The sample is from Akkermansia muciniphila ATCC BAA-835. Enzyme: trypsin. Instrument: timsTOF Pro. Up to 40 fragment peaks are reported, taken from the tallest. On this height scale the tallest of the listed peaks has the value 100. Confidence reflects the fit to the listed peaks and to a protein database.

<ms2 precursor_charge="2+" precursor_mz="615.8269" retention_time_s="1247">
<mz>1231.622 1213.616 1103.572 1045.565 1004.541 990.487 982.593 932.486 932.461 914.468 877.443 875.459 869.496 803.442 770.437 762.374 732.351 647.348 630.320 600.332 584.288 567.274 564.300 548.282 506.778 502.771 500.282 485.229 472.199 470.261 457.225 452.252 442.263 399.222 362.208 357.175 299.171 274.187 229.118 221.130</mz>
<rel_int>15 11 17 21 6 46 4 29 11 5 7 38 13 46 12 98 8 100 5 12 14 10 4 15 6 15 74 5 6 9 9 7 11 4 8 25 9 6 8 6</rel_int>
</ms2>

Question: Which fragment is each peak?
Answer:
| m/z | ion |
|---|---|
| 299.17 | b3+ |
| 399.22 | int. LEGV |
| 485.23 | b5+ |
| 548.28 | y4+ |
| 567.27 | b6-NH3+ |
| 630.32 | y5-NH3+ |
| 647.35 | y5+ |
| 803.44 | y7+ |
| 914.47 | y8-H2O+ |
| 932.49 | y8+ |
| 1045.57 | y9+ |

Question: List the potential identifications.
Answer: NALEGVVMELR [very high, 99%]

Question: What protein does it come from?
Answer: Malate dehydrogenase (mdh, B2UKY5), residues 48 to 58.

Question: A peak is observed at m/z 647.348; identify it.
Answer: It is y5+ at m/z 647.348: the last 5 residues (VMELR), charge 1+.

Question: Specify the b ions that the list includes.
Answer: b3 and b5.

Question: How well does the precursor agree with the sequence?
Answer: With a calculated m/z of 615.8292, the error comes to -3.7 ppm.